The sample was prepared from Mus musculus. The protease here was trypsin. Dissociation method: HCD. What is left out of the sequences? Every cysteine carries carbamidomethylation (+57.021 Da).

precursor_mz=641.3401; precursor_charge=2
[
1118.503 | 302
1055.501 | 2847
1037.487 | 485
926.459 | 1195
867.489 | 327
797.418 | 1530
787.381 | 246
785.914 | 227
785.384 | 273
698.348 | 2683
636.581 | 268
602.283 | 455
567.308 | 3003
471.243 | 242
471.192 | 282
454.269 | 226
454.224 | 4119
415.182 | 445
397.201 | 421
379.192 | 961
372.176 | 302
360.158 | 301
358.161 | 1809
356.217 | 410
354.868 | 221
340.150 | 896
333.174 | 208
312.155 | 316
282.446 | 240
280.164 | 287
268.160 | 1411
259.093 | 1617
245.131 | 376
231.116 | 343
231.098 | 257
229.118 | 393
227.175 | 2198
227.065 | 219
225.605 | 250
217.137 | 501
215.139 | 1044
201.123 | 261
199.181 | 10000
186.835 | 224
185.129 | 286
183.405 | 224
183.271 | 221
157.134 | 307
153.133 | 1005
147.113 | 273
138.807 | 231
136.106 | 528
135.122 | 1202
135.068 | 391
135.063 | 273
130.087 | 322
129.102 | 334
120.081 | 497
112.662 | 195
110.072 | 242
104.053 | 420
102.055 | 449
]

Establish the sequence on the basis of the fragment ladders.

The precursor, m/z 641.3401 with charge state 2+, has neutral mass 1280.666 Da.

With water plus a proton (19.018) as the starting point, the y ladder from the C-terminus reads:
y1 153.133: +134.115 = K(+6.02)
y2 268.160: +115.027 = D
y3 397.201: +129.041 = E
y4 454.224: +57.023 = G
y5 567.308: +113.084 = L/I
y6 698.348: +131.040 = M
y7 797.418: +99.070 = V
y8 926.459: +129.041 = E
y9 1055.501: +129.042 = E
Step from the final y ion to the whole peptide (MH+): 226.17 = possibly L/I + L/I

b-ion series, N-terminus onward, starting at 1.007 (a proton):
b2 227.175: +226.168 = possibly L/I + L/I
b3 356.217: +129.042 = E

Putting the steps together: <226.168>EEVMLGEDK(+6). This is not a full sequence. L stands for leucine or isoleucine, which have the same mass.

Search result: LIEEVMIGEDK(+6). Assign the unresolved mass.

226.168 Da is LI, whose residues add up to 226.168.
The peptide's calculated mass is 1280.663 Da.

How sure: 0.99
Peak identities: y(1) = 153.133 | y(2) = 268.160 | y(3) = 397.201 | y(4) = 454.224 | y(5) = 567.308 | y(6) = 698.348 | y(7) = 797.418 | y(8) = 926.459 | y(9) = 1055.501 | b(2) = 227.175 | b(3) = 356.217 | y(1)-H2O = 135.122 | y(1)-NH3 = 136.106 | y(3)-H2O = 379.192 | y(9)-H2O = 1037.487 | a(2) = 199.181 | int(EV-CO) = 201.123 | int(MI-CO) = 217.137 | int(EV) = 229.118 | int(EE-CO) = 231.098 | int(VM) = 231.116 | int(MI) = 245.131 | int(EE) = 259.093 | int(EEV-H2O) = 340.150 | int(EEV) = 358.161 | int(EVM) = 360.158 | int(IEE) = 372.176 | int(IGED) = 415.182 | int(IEEV) = 471.243 | imm E = 102.055 | imm M = 104.053